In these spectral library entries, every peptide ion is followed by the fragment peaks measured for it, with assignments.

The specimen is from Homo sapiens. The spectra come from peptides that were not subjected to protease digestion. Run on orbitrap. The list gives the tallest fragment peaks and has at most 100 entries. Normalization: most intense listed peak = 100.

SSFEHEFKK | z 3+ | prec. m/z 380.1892
84.045 (12) [immonium E-H2O]  84.082 (48) [immonium K-NH3]  85.066 (1)  86.097 (9)  86.108 (1)
87.056 (1)  101.071 (4)  101.108 (1) [immonium K]  102.055 (26) [immonium E]  104.071 (1)
110.072 (21) [immonium H]  120.081 (44) [immonium F]  129.066 (16)  129.102 (70) [y(1)-H2O]  130.087 (21) [y(1)-NH3]
145.097 (4)  147.077 (39) [a(2)]  147.113 (29) [y(1)]  157.060 (2) [b(2)-H2O]  168.605 (1)
171.076 (1)  173.129 (2)  175.072 (15) [b(2)]  175.119 (6)  185.093 (1)
187.023 (12)  204.049 (100)  207.113 (34) [SF-CO internal]  208.097 (1)  217.163 (7)
221.103 (1)  235.108 (10) [SF internal]  239.547 (1)  249.097 (7) [EH-H2O internal]  249.123 (11) [FE-CO internal]
259.109 (1) [FE-H2O internal]  267.109 (17) [EH internal]  275.207 (6) [y(2)]  276.169 (4) [FK internal]  277.116 (4) [FE internal]
304.001 (1)  343.143 (2)  354.709 (1)  355.522 (1)  374.185 (1) [parent-H2O 3+]
378.139 (2)  391.204 (4)  396.157 (9)  401.163 (1)  404.259 (1)
414.177 (13) [FEH internal]  422.278 (10) [y(3)]  429.741 (5)  473.742 (2) [y(7)-H2O 2+]  501.208 (4) [SFEH internal]
508.742 (1)  511.184 (1)  515.220 (1)  517.255 (2) [y(8)-H2O 2+]  525.205 (5)
533.309 (2) [y(4)-H2O]  542.269 (6)  543.219 (10) [FEHE internal]  551.320 (14) [y(4)]  560.281 (2)
602.257 (2)  612.238 (1)  622.367 (2)  630.251 (10)  640.240 (1)
670.358 (10)  688.379 (48) [y(5)]  690.286 (3)  777.323 (4)  799.408 (28) [y(6)-H2O]
817.428 (25) [y(6)]  818.396 (3)  836.384 (2)  923.422 (2)  964.484 (40) [y(7)]
1051.522 (39) [y(8)]
Assignment confidence: very strong